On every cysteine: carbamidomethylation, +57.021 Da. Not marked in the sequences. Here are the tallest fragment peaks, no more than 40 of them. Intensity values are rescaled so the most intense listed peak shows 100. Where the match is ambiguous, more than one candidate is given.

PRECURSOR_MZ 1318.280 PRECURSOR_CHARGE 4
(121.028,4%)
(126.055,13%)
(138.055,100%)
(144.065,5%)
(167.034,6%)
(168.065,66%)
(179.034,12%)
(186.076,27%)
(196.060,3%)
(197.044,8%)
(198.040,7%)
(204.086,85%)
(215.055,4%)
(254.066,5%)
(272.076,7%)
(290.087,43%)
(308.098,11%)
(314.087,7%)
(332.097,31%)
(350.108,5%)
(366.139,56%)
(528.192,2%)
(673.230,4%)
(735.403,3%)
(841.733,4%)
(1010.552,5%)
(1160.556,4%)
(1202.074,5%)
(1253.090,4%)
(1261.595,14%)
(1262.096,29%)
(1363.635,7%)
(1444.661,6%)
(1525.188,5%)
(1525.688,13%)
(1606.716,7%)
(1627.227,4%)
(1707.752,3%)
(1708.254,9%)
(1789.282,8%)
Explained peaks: none made
Match: not identified

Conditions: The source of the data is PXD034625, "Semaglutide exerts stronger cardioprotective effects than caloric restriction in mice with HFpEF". The sample was taken from Mus musculus. Experimental condition: material: blood plasma. Cleaved with trypsin. These are HCD spectra.